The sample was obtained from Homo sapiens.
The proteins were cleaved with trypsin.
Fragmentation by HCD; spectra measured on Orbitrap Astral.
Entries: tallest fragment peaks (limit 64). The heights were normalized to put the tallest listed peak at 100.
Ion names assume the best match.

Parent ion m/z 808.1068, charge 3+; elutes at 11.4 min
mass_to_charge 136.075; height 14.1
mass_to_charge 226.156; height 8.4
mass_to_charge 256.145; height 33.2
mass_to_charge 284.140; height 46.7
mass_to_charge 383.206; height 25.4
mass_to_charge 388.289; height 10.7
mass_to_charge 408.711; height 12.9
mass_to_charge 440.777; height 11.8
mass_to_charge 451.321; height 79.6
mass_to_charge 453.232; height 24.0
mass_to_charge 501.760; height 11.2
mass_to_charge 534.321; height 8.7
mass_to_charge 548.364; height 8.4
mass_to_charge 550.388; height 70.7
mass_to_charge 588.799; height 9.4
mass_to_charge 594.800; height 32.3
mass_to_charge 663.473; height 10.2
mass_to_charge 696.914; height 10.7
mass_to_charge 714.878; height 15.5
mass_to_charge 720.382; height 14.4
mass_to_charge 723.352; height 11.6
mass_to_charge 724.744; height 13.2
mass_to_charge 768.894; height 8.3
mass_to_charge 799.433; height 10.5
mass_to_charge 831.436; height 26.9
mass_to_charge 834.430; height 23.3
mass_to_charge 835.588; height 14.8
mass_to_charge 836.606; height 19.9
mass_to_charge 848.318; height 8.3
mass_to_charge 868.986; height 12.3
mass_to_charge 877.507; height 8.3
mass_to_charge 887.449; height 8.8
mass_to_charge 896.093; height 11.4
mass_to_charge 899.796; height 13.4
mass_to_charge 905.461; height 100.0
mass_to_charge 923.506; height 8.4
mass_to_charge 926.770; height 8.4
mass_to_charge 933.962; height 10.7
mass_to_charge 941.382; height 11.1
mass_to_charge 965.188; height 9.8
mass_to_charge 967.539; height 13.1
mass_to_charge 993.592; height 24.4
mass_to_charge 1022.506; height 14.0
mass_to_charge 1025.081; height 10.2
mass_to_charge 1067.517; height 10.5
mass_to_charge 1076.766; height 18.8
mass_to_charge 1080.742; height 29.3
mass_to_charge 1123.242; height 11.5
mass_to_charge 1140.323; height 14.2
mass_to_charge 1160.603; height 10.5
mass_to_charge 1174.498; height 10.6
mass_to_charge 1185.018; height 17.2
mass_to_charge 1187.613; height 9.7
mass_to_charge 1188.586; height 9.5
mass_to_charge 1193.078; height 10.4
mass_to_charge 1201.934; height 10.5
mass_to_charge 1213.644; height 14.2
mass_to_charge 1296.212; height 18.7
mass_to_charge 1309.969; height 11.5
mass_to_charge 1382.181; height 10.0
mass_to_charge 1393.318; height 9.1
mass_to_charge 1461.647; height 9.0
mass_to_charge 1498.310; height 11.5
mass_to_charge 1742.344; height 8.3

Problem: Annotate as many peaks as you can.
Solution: 383.206 internal PWV | 451.321 y1 | 534.321 b3 | 550.388 y2 | 663.473 y3 | 720.382 b5 | 834.430 b6 | 887.449 b7-18 | 905.461 b7 | 1160.603 a9 | 1188.586 b9

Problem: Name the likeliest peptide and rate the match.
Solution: (tmtpro)-AGTGENAPWVVEDELVK(tmtpro) (confidence 0.99)

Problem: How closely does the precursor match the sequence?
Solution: Compared with the calculated m/z (808.1085), the error amounts to -2.1 ppm.

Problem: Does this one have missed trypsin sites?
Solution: No site was missed.

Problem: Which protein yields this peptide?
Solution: Tyrosine-protein kinase BAZ1B (BAZ1B, Q9UIG0), residues 264 to 280.

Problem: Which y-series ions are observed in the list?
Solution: y1, y2 and y3.